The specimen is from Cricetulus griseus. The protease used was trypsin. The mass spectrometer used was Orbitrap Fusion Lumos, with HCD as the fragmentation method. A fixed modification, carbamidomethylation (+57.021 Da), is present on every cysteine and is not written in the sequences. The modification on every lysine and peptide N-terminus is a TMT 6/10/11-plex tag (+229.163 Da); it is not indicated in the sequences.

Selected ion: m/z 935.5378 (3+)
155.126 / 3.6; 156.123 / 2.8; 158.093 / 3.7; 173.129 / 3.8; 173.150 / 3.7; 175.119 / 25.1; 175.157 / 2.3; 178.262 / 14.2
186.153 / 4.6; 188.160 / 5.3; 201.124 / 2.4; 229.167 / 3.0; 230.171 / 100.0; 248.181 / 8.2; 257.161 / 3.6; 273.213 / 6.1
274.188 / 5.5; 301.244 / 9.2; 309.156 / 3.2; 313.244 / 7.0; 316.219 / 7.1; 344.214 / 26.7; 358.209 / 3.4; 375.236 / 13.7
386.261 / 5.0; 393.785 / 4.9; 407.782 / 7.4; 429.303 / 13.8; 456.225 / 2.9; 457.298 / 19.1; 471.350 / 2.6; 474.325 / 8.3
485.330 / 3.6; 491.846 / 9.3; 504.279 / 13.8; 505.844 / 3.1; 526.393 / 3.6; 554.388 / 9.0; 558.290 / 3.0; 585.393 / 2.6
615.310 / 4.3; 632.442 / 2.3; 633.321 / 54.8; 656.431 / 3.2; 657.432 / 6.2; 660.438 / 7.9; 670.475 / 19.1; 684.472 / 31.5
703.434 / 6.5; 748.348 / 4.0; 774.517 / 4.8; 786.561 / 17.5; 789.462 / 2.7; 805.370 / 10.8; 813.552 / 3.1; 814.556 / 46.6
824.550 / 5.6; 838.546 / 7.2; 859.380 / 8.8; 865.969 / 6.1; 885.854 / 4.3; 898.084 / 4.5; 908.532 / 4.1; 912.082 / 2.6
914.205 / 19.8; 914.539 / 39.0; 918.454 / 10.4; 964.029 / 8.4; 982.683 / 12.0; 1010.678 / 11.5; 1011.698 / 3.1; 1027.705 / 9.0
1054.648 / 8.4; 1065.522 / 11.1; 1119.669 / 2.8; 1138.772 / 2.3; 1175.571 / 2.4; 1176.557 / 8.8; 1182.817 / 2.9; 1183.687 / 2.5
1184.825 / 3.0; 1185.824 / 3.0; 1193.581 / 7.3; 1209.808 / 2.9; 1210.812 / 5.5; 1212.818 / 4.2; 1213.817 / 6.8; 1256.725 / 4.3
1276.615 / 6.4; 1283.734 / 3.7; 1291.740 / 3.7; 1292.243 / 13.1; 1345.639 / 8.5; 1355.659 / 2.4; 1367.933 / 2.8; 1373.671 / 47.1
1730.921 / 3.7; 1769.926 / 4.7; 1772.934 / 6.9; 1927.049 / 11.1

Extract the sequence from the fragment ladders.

From precursor m/z 935.5378 and charge 3+, the neutral mass comes to 2803.592 Da.

y series, read from the C-terminus, beginning at water plus a proton (19.018):
y1 175.119: +156.101 = R
y2 274.188: +99.069 = V
y3 375.236: +101.048 = T
y4 504.279: +129.043 = E
y5 633.321: +129.042 = E
y6 748.348: +115.027 = D
y7 805.370: +57.022 = G
y8 918.454: +113.084 = L/I
y9 1065.522: +147.068 = F
y10 1193.581: +128.059 = Q
The gap from the last y ion to the whole peptide (MH+) is 1611.02, which corresponds to residues left unassigned

The b ladder begins at 1.007 (a proton) and is read from the N-terminus:
b1 344.214: +343.207 = N with the terminal +229.16
b2 457.298: +113.084 = L/I
b3 814.556: +357.258 = K(+229.16)
b5 1010.678: +196.122 = a gap that fits P + V (order open)
b6 1367.933: +357.255 = K(+229.16)

From b 1367.933, y 1193.581 and the neutral mass: 244.09 = a gap that fits M(+15.99) + P (order open)

What the steps support is NLK<196.122>K<244.09>QFLGDEETVR; they leave the rest open. L is written for L/I.

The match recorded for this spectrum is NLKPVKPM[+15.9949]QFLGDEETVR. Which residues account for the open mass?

PV accounts for the 196.122 gap (calc. 196.121).
PM[+15.9949] accounts for the 244.09 gap (calc. 244.088).
Calculated mass 2803.587 Da; observed 2803.592 Da.

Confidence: 0.99
Peak labels: [(158.09, "y1-NH3"), (175.12, "y1"), (230.17, "whole tag"), (257.16, "y2-NH3"), (274.19, "y2"), (316.22, "a1"), (344.21, "b1"), (358.21, "y3-NH3"), (375.24, "y3"), (407.78, "b3(2+)"), (429.30, "a2"), (457.30, "b2"), (504.28, "y4"), (505.84, "b5(2+)"), (554.39, "int. KPV"), (615.31, "y5-H2O"), (633.32, "y5"), (684.47, "b6(2+)"), (748.35, "y6"), (786.56, "a3"), (805.37, "y7"), (814.56, "b3"), (914.21, "precursor-CH4SO(3+)"), (914.54, "precursor-CH4SO(3+)+i"), (918.45, "y8"), (982.68, "a5"), (1010.68, "b5"), (1065.52, "y9"), (1175.57, "y10-H2O"), (1176.56, "y10-NH3"), (1193.58, "y10"), (1276.62, "y11-CH4SO"), (1367.93, "b6"), (1373.67, "y12-CH4SO"), (1730.92, "y13-CH4SO"), (1927.05, "y15-CH4SO")]